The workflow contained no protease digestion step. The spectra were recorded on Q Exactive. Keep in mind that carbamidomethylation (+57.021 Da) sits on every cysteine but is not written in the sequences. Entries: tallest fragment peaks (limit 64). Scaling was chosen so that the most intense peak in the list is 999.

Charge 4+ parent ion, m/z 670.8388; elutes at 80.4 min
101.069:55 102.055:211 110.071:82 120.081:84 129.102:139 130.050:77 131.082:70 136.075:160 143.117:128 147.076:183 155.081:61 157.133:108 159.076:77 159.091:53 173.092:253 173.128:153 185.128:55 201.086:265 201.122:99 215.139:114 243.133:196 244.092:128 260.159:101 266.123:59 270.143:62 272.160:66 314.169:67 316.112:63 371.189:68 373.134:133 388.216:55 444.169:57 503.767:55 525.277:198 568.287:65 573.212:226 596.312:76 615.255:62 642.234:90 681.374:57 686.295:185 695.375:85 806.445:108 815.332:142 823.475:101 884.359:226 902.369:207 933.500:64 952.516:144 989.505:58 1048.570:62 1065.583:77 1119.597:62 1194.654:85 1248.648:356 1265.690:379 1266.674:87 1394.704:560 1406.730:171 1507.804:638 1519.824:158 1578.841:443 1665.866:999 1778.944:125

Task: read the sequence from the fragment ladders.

Precursor record: m/z 670.8388 | charge 4+ | neutral mass 2679.326 Da.

Starting from water plus a proton (19.018), the y series reads from the C-terminus:
y1 147.076: +128.058 = Q
y2 260.159: +113.083 = L/I
y3 388.216: +128.057 = Q
y4 525.277: +137.061 = H
y5 596.312: +71.035 = A
y6 695.375: +99.063 = V
y7 823.475: +128.100 = K
y8 952.516: +129.041 = E
y10 1194.654: +242.138 = possibly E + L/I, or K + N
y11 1265.690: +71.036 = A
y13 1507.804: +242.114 = possibly E + L/I, or N + Q
y14 1578.841: +71.037 = A
y15 1665.866: +87.025 = S
y16 1778.944: +113.078 = L/I
From the final y ion to the whole peptide (MH+): 901.39 = a stretch of undetermined residues

In the b series, reading runs from the N-terminus and begins at a proton (1.007):
b2 201.086: +200.079 = possibly A + E
b3 316.112: +115.026 = D
b4 444.169: +128.057 = Q
b5 573.212: +129.043 = E
b6 686.295: +113.083 = L/I
b7 815.332: +129.037 = E
b8 902.369: +87.037 = S

Putting the steps together: [200.079]DQELESLSA[242.114]A[242.138]EKVAHQLQ. This is not a full sequence. I and L are not distinguished.

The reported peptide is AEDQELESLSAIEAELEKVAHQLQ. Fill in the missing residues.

- AE: calculated 200.080, observed 200.079
- IE: calculated 242.127, observed 242.114
- EL: calculated 242.127, observed 242.138
Whole peptide: calculated 2679.324 Da, measured 2679.326.

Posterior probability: 0.99
Ions assigned:
101.069  imm. Q
102.055  imm. E
110.071  imm. H
130.050  y1-NH3
131.082  int(SA-CO)
147.076  y1
157.133  int(AI-CO)
159.076  int(SA)
173.092  a2
173.128  int(SL-CO)
185.128  int(AI)
201.086  b2
201.122  int(SL)
243.133  y2-NH3
244.092  int(DQ)
260.159  y2
266.123  int(HQ)
272.160  int(LSA)
314.169  int(AIE)
316.112  b3
371.189  y3-NH3
373.134  int(EDQ)
388.216  y3
444.169  b4
525.277  y4
573.212  b5
596.312  y5
686.295  b6
695.375  y6
806.445  y7-NH3
815.332  b7
823.475  y7
884.359  b8-H2O
902.369  b8
933.500  y17++
952.516  y8
989.505  y18-NH3++
1048.570  y9-NH3
1194.654  y10
1248.648  y11-NH3
1265.690  y11
1394.704  y12
1507.804  y13
1578.841  y14
1665.866  y15
1778.944  y16